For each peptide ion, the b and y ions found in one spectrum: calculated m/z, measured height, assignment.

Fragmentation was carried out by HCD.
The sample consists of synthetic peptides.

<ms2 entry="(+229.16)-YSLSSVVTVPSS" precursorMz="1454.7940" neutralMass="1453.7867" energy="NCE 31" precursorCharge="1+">
<MZ>1066.598 965.551 866.482 767.414 1165.667 680.382 593.350 393.234 480.266 290.135</MZ>
<rel>100 96 91 56 28 26 23 15 15 5</rel>
<annotation>"b8" "b7" "b6" "b5" "b9" "b4" "b3" "b1" "b2" "y3"</annotation>
</ms2>

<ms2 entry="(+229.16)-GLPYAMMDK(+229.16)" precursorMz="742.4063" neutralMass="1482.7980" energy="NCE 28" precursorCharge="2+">
<MZ>400.276 376.276 1084.537 1108.537 287.192 753.384 622.343 731.429 824.421 491.303 660.392 542.772 862.469 599.314 987.484 993.510 1197.621 497.328</MZ>
<rel>100 68 52 22 17 13 12 12 11 9 9 7 6 3 3 3 3 2</rel>
<annotation>"b2" "y1" "y7" "b8" "b1" "y4" "y3" "b5" "y5" "y2" "b4" "y7++" "b6" "y8++" "y6" "b7" "y8" "b3"</annotation>
</ms2>

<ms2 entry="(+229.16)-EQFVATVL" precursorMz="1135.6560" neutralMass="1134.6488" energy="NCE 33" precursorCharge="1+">
<MZ>634.340 733.408 804.445 905.493 487.271 359.213 1004.561</MZ>
<rel>100 100 75 59 57 33 19</rel>
<annotation>"b3" "b4" "b5" "b6" "b2" "b1" "b7"</annotation>
</ms2>

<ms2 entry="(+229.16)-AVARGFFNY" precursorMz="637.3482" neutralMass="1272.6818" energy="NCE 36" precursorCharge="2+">
<MZ>546.811 301.207 400.276 471.313 314.211 489.790 296.124 973.489 182.081 416.256 874.421 342.721 831.504 443.193 627.414 803.383 978.572 1092.615 684.435</MZ>
<rel>100 71 63 51 44 39 37 37 29 24 24 17 10 7 7 7 7 5 2</rel>
<annotation>"b8++" "b1" "b2" "b3" "b4++" "b7++" "y2" "y8" "y1" "b6++" "y7" "b5++" "b6" "y3" "b4" "y6" "b7" "b8" "b5"</annotation>
</ms2>

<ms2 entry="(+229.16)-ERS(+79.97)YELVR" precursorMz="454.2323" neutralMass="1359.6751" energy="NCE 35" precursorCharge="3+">
<MZ>175.119 258.161 387.271 516.314 487.713 679.377 341.660 274.187 544.255 359.213 258.661 593.789 515.314 194.139</MZ>
<rel>100 87 81 65 54 52 41 26 25 21 18 10 9 3</rel>
<annotation>"y1" "b2++" "y3" "y4" "b5++" "y5" "b3++" "y2" "b6++" "b1" "y4++" "b7++" "b2" "y3++"</annotation>
</ms2>

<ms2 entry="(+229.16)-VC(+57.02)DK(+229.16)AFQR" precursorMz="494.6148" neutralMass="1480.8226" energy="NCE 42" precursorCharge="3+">
<MZ>175.119 481.281 516.799 439.774 604.296 329.239 577.303 590.333 489.269 450.246 521.283 303.178 497.288</MZ>
<rel>100 62 61 56 47 28 25 19 12 11 10 9 9</rel>
<annotation>"y1" "b4++" "b5++" "y5++" "b3" "b1" "y7++" "b6++" "b2" "y3" "y4" "y2" "y6++"</annotation>
</ms2>

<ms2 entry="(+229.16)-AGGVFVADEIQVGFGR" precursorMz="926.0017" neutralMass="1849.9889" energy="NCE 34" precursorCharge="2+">
<MZ>905.484 514.319 946.520 661.387 301.207 760.456 415.250 1075.562 776.441 1091.548 436.230 1337.685 358.229 831.493 175.119 1188.646 1190.616 535.299 1020.511 1550.796 663.357 1316.705 232.140 379.209 1436.753 1493.775 1415.773 1472.795 1676.885</MZ>
<rel>100 71 66 63 56 50 39 39 35 33 29 26 25 25 24 18 18 17 14 14 13 11 9 6 5 5 4 2 2</rel>
<annotation>"y8" "b4" "b8" "b5" "b1" "b6" "b3" "b9" "y7" "y10" "y4" "y12" "b2" "b7" "y1" "b10" "y11" "y5" "y9" "y15" "y6" "b11" "y2" "y3" "y13" "y14" "b12" "b13" "b15"</annotation>
</ms2>

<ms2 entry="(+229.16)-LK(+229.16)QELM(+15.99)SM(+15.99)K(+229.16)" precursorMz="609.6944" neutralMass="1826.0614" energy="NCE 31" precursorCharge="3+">
<MZ>609.370 479.310 535.852 376.276 350.760 414.789 343.254 652.886 523.311 757.379 726.404 742.914 870.463 957.613 1070.697 305.675 379.193 435.735</MZ>
<rel>100 50 42 12 11 9 8 6 5 5 3 3 3 3 3 2 2 1</rel>
<annotation>"b6++" "b4++" "b5++" "y1" "b2++" "b3++" "b1" "b7++" "y2" "y4" "b8++" "y8++" "y5" "b4" "b5" "y3++" "y4++" "y5++"</annotation>
</ms2>

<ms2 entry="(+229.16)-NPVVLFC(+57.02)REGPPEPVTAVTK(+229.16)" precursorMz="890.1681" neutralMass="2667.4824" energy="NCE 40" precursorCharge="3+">
<MZ>344.213 376.276 477.323 944.598 639.403 540.334 1163.146 748.477 752.487 647.429 576.392 862.953 441.266 1015.551 634.377 899.555 1267.746 1065.085 1011.538 608.347 885.474 1324.767 1096.590 911.480 961.014 701.379 847.545</MZ>
<rel>100 79 44 41 36 33 29 25 22 20 18 17 15 13 11 11 11 10 8 7 7 7 6 5 5 4 4</rel>
<annotation>"b1" "y1" "y2" "y7" "b4" "b3" "y19++" "y5" "b5" "y4" "y3" "b13++" "b2" "y16++" "y10++" "b6" "y10" "y17++" "b16++" "b8++" "y14++" "y11" "b18++" "b14++" "b15++" "b10++" "y6"</annotation>
</ms2>

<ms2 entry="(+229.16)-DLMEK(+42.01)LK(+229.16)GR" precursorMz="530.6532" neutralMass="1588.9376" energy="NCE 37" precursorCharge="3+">
<MZ>436.798 623.381 345.197 708.420 458.281 679.910 589.322 175.119 566.839 888.470 444.739 232.140 501.319 351.745 295.203 702.482 589.398 872.588 1132.671</MZ>
<rel>100 95 54 51 50 48 42 33 24 24 13 12 12 10 6 6 5 3 2</rel>
<annotation>"y5++" "y8++" "b1" "b8++" "b2" "b7++" "b3" "y1" "y7++" "b5" "b5++" "y2" "y6++" "y4++" "y3++" "y4" "y3" "y5" "y7"</annotation>
</ms2>